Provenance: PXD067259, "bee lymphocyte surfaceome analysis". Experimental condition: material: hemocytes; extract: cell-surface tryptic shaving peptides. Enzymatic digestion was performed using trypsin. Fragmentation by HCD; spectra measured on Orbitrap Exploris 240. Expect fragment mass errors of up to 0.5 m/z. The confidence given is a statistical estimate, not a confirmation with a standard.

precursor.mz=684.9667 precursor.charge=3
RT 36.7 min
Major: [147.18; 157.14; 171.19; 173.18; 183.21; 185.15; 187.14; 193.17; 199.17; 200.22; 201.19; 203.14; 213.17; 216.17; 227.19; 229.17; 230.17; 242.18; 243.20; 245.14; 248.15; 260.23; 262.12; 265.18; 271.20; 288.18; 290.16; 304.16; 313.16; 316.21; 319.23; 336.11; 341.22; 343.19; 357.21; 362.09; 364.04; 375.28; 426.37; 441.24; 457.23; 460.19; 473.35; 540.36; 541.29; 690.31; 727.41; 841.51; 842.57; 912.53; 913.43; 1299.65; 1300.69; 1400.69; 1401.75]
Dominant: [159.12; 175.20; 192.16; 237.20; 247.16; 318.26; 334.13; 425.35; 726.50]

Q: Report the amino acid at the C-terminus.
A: That is arginine (R).

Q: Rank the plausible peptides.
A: YTAMWTGDNTADWDHLR 0.99

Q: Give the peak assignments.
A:
y1-H2O+ 157.14
Imm-W 159.12
y1+ 175.20
y3++ 213.17
a2+ 237.20
b2-H2O+ 247.16
b2+ 265.18
y2+ 288.18
b3-H2O+ 318.26
b3+ 336.11
y5++ 364.04
y3+ 425.35
y3+ 13C 426.37
y4+ 540.36
y4+ 13C 541.29
y5+ 726.50
y5+ 13C 727.41
y6+ 841.51
y6+ 13C 842.57
y7+ 912.53
y7+ 13C 913.43
y11+ 1299.65
y12+ 1400.69
y12+ 13C 1401.75

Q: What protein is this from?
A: Glucosidase II subunit alpha (551205, A0A7M7IXJ7), residues 598 to 614.

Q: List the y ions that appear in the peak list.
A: y1, y2, y3, y4, y5, y6, y7, y11 and y12.